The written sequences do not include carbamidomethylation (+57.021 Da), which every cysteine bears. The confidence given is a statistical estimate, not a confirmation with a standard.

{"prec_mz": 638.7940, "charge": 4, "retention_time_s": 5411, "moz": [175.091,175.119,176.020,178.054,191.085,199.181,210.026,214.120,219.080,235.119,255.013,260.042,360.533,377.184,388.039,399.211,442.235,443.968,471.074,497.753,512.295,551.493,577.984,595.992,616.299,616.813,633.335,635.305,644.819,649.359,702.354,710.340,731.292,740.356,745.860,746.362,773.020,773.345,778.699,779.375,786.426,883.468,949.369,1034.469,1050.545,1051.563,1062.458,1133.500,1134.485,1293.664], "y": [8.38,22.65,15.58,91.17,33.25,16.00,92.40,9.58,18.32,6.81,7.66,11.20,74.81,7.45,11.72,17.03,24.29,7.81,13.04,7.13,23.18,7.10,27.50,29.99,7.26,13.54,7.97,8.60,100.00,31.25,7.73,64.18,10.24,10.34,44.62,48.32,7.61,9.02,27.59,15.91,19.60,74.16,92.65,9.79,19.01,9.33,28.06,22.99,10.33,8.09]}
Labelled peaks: 175.119 (y1 +R), 399.211 (y3 +SH), 512.295 (y4 +L), 649.359 (y5 +H), 883.468 (y7 +PH), 442.235 (y7^2+), 644.819 (y11^2+), 710.340 (y12^2+ +M), 745.860 (y13^2+ +A), 740.356 (y20^3+), 778.699 (y21^3+ +D), 219.080 (b2 +SM), 949.369 (b9), 1062.458 (b10 +I), 1133.500 (b11 +A), 497.753 (y8-NH3^2+), 191.085 (a2), 235.119 (PH internal), 746.362 (y13^2+ M+1)
Possible identities:
  SMDGARDSEIAMGGYQPHHLSHR (very high)
Monoisotopic mass: 2551.1445 Da | Share of listed intensity explained: 54% | Order not fixed by the main ion series: S1-M2, G4-E9, G13-Q16, P17-H18, S21-H22

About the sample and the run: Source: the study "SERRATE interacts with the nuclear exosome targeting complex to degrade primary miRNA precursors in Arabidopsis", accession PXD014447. The sample analysed here came from Arabidopsis thaliana. The peptides come from proteins digested with trypsin. Run on Q Exactive.